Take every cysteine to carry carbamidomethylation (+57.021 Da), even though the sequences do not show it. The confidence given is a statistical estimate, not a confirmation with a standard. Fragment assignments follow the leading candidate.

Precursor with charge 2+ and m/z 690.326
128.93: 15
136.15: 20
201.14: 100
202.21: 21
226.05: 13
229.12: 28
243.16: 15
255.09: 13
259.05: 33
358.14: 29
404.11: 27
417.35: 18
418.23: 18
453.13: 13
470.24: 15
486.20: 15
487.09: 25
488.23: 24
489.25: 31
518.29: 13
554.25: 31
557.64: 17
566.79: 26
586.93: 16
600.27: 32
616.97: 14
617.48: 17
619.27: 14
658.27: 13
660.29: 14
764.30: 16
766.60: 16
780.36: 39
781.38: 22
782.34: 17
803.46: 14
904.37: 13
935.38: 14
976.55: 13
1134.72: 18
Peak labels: 201.14 [a2]; 780.36 [y6]; 600.27 [b5]; 489.25 [y4]; 358.14 [b3]; 229.12 [b2]; 487.09 [b4]; 781.38 [y6 13C]; 136.15 [immonium Y]; 243.16 [y2-H2O]
Proposed peptide: DIEELYQNNNK
Est. probability: 0.99
Modifications: none
Elemental formula: C58H90N16O23
Calculated mass: 1378.6365 Da
Cleavages seen: 5 of 10
Protein match: magnesium chelatase (Tery_3224, Q10ZI2)
Measured neutral mass: 1378.637 Da
Order not shown by the fragments: D1-I2, Y6-Q7, N8-K11

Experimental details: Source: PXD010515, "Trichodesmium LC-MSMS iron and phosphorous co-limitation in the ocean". Species: Trichodesmium erythraeum IMS101. Sample details: strain: IMS101. Digestion enzyme: trypsin. The spectra were recorded on Orbitrap Fusion. Fragments were measured at unit resolution, so match them within 0.5 m/z.